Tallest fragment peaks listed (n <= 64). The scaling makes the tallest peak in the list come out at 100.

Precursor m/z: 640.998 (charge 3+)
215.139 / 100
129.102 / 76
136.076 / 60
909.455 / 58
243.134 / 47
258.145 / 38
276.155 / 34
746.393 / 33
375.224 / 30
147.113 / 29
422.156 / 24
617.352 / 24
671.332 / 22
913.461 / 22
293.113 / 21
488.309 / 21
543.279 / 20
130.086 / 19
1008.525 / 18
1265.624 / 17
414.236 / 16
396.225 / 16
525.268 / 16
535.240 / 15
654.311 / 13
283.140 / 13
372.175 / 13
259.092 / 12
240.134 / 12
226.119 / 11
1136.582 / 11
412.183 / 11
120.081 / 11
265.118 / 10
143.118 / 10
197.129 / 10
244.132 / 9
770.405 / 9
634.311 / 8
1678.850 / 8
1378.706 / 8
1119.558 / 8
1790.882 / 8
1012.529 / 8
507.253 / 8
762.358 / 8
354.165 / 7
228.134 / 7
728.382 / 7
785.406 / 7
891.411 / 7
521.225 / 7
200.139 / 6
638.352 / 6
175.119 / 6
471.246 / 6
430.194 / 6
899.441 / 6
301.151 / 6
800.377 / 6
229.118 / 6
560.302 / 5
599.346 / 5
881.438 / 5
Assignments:
- y1, 147.11
- y2, 276.16
- y3, 375.22
- y4, 488.31
- y5, 617.35
- y6, 746.39
- y7, 909.46
- y8, 1008.53
- y9, 1136.58
- y10, 1265.62
- y11, 1378.71
- y14, 1678.85
- b2, 243.13
- b5, 543.28
- b7, 785.41
- b8, 913.46
- b9, 1012.53
- y1-H2O, 129.10
- y1-NH3, 130.09
- y2-H2O, 258.15
- y5-H2O, 599.35
- y6-H2O, 728.38
- y9-NH3, 1119.56
- y15-NH3, 1790.88
- b5-H2O, 525.27
- b6-H2O, 638.35
- a2, 215.14
- internal QV-CO, 200.14
- internal QV, 228.13
- internal VE, 229.12
- internal EE, 259.09
- internal YE-CO, 265.12
- internal YE, 293.11
- internal GDK, 301.15
- internal EEL-H2O, 354.17
- internal EEL, 372.18
- internal GDKL, 414.24
- internal YEE, 422.16
- internal EGDK, 430.19
- internal EELV, 471.25
- internal VYEE, 521.23
- internal YEEL, 535.24
- imm Y, 136.08
ID: LEGDKLEQVYEELVEK
Assignment confidence: secure, 99%
Elemental formula: C85H137N19O31 | Calculated monoisotopic mass: 1919.9728 Da | Explained intensity: 82% | Bond coverage: 12 of 15 | Observed mass: 1919.972 Da

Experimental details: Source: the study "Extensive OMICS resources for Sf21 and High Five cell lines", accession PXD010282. Organisms in this study: Spodoptera frugiperda and Trichoplusia ni. Sample details: strain: Sf21; material: cells; extract: tryptic peptides, high pH reversed-phase prefractionated; method: MaxQuant Andromeda peak list, HCD FTMS. The proteins were cleaved with trypsin. Note that fragments of known charge are reported as if singly charged.